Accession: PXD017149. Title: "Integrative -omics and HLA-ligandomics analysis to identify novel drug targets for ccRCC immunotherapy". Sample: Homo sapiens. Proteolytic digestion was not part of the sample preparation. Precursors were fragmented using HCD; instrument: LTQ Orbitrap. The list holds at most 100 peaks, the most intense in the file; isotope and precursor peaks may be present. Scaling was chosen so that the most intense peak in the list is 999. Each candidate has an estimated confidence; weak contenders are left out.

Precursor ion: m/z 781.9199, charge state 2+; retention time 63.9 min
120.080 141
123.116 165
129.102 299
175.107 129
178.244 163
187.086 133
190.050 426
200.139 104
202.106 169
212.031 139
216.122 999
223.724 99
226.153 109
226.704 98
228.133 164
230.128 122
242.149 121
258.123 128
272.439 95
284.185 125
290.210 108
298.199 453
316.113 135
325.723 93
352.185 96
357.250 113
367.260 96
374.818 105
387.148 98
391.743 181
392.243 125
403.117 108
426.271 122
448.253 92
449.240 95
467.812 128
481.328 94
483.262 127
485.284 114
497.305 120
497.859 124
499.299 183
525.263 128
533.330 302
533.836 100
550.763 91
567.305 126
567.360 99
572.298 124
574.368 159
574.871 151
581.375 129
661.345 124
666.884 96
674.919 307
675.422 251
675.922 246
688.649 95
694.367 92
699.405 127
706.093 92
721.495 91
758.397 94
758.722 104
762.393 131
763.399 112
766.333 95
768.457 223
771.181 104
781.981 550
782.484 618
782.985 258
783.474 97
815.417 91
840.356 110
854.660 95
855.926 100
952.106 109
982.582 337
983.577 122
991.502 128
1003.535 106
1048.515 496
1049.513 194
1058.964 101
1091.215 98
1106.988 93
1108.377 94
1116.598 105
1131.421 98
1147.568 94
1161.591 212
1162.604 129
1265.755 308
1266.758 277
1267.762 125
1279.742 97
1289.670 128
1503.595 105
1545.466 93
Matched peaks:
m/z 175.107: y2
m/z 258.123: b2
m/z 661.345: b5
m/z 762.393: b6
m/z 991.502: b9
m/z 1048.515: b10
m/z 1161.591: b11
m/z 1289.670: b12
m/z 815.417: b7-18
m/z 572.298: b11-18^2+
m/z 230.128: a2
m/z 120.080: F immonium
m/z 763.399: b6 iso1
m/z 1049.513: b10 iso1
m/z 1162.604: b11 iso1
Assignment: AWQKFTASAGIQVVG
Chance of being right: 90%
Mods: none
Calculated mass: 1561.8253 Da
Intensity explained: 15%
Bond coverage: 8 of 14
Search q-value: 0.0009
Protein match: Alpha-enolase (ENO1, P06733)
Residues: 303-317
Taxon: Homo sapiens
Precursor neutral mass: 1561.825 Da
Order taken from the database: A1-W2, Q3-F5, A7-A9, V14-G15